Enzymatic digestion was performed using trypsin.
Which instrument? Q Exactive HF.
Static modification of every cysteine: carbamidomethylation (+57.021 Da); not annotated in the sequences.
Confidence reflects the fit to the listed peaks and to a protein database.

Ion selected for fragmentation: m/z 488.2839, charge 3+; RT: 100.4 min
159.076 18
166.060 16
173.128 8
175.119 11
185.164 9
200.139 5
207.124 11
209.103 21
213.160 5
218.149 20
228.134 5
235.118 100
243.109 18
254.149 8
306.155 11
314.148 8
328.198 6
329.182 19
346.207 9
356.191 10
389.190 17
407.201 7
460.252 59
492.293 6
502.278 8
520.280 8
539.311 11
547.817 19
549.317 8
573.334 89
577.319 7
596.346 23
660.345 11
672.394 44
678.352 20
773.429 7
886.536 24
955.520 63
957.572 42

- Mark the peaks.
  y2+ +AK 218.149
y3+ +Q 346.207
y4+ +N 460.252
y5+ +L 573.334
y6+ +V 672.394
y8+ +TI 886.536
y9+ +A 957.572
y10++ +H 547.817
y11++ +P 596.346
b2+ +AS 159.076
b7+ 678.352
y2-H2O+ 200.139
y3-NH3+ 329.182
y6-NH3++ 328.198
y10-NH3++ 539.311
b3-H2O+ 254.149
b7-H2O+ 660.345
b8-H2O+ 773.429
internal-IV-CO 185.164
internal-PH-CO 207.124
internal-HA 209.103
internal-IV 213.160
internal-LN 228.134
internal-PH 235.118
internal-NQ 243.109
internal-PHA 306.155
internal-NQA 314.148
internal-LNQ 356.191
internal-PHAT 407.201

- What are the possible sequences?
  ASLPHATIVLNQAK
Match confidence: very strong
Alternative assignments: none

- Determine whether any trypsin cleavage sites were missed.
  Zero missed sites.

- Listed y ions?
  y2, y3, y4, y5, y6, y8, y9, y10 and y11.